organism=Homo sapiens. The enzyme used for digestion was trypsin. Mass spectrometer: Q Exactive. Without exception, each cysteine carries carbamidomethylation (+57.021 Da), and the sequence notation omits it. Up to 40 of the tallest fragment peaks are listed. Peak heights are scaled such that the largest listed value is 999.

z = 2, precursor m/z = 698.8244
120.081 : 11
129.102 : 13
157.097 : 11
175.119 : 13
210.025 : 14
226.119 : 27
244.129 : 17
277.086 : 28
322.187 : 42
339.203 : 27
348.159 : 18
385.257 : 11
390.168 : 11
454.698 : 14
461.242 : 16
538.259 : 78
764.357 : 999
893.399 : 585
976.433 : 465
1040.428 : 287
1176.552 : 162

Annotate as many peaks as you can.
175.119 is y(1) +R; 322.187 is y(2) +F; 538.259 is y(4) +SE; 764.357 is y(6) +PE; 893.399 is y(7) +E; 1040.428 is y(8) +M(ox); 157.097 is b(1) +(carb)-L; 244.129 is b(2) +S; 976.433 is y(8)-CH4SO; 1176.552 is y(10)-CH4SO; 226.119 is b(2)-H2O; 339.203 is b(3)-H2O; 129.102 is a(1); 277.086 is int. M(ox)E; 348.159 is int. SLM(ox); 390.168 is int. LM(ox)E; 120.081 is immonium F

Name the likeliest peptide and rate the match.
(carb)-LSLM(ox)EPESEFR
Chance of being right: 0.90

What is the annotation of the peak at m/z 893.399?
m/z 893.399 is y(7): the last 7 residues (EPESEFR), charge 1+.

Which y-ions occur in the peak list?
y1, y2, y4, y6, y7 and y8.

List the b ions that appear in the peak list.
b1 and b2.

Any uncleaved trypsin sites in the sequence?
None present.